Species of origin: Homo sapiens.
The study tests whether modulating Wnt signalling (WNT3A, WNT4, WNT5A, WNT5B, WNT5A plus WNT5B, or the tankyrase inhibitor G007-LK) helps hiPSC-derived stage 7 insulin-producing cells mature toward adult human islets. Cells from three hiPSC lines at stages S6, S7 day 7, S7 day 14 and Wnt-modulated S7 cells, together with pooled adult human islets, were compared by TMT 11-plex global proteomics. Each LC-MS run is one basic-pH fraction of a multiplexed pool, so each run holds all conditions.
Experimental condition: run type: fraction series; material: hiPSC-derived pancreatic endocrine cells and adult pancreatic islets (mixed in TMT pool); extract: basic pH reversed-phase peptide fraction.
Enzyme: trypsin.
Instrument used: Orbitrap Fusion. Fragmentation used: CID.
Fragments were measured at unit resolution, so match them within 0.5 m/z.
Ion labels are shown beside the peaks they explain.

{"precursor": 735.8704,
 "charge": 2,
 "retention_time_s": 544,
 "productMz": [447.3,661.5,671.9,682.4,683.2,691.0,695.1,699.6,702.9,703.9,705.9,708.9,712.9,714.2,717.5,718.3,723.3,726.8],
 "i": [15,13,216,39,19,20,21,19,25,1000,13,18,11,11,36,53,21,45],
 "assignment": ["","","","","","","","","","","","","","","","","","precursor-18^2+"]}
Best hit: (tmt)-EM(ox)QM(ox)NEAK(tmt)
How sure: 0.60
Could also be: none in contention